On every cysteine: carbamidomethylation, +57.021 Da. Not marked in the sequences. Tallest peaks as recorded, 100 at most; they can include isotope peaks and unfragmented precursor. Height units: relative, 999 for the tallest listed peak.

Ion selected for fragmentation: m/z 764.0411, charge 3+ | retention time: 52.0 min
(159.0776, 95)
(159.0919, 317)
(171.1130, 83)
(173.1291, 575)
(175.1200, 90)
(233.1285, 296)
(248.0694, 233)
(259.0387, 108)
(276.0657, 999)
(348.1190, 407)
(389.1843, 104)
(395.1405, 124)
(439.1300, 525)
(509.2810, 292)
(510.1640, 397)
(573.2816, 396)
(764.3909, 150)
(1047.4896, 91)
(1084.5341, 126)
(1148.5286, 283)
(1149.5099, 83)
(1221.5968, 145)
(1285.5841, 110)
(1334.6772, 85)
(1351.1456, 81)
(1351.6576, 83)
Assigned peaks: 175.12 (y1); 573.28 (y5); 1047.49 (y8); 1148.53 (y9); 1285.58 (y10); 276.07 (b2); 439.13 (b3); 510.16 (b4); 509.28 (y5-CH4SO); 1084.53 (y9-CH4SO); 1221.60 (y10-CH4SO); 1334.68 (y11-CH4SO); 248.07 (a2); 171.11 (int. AV); 395.14 (int. CYA); 159.09 (Imm-W)
Proposed peptide: DCYAVLGIIHTCWKPM(+15.99)PGR, 0.85; alternatively anything else, 0.15
Calculated mass: 2289.0857 Da | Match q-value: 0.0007 | Source protein: GTP pyrophosphokinase (relA, O54408) | Protein's organism: Bacillus subtilis | Measured neutral mass: 2289.101 Da

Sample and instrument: The sample was obtained from Bacillus subtilis subsp. subtilis str. 168. Protease used: trypsin. Fragmentation was carried out by HCD.